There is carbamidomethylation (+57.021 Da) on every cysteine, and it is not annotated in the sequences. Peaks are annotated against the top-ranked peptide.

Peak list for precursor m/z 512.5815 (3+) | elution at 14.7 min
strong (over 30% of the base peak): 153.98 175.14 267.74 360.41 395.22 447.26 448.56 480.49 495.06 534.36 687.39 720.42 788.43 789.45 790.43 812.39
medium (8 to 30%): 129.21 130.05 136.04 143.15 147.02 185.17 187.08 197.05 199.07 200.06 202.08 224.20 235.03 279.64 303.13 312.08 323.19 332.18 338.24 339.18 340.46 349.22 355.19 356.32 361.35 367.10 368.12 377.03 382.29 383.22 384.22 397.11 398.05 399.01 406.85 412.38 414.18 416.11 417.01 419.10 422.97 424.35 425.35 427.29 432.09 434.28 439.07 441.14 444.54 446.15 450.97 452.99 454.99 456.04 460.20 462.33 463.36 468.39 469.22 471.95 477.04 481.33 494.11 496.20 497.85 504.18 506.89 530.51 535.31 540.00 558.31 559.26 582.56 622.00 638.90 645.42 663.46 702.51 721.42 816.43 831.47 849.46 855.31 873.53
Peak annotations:
175.14  y1 +R
360.41  y3 +GK
447.26  y4 +S
534.36  y5 +S
267.74  y5²⁺
663.46  y6 +E
720.42  y7 +G
849.46  y8 +E
558.31  b5
687.39  b6 +E
816.43  b7 +E
873.53  b8 +G
645.42  y6-H2O
338.24  b3-H2O
224.20  b2-H2O or y4²⁺
425.35  b4-H2O or y8²⁺
361.35  y3 isotope
535.31  y5 isotope
559.26  b5 isotope
721.42  y7 isotope
Best candidate: KLNSDEEGESSGKR - confident, 99%
Modified residues: none | Calculated mass: 1534.7223 Da | Precursor error: +0.2 ppm | Matched intensity: 28% | Cleavages seen: 8 of 13 | Measured neutral mass: 1534.723 Da | Stretches of unproven order: K1-D5, G12-K13

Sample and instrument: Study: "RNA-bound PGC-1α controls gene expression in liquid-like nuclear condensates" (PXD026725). The sample material stems from Mus musculus. The protease here was trypsin. Fragment masses are of low resolution, good to about 0.5 m/z.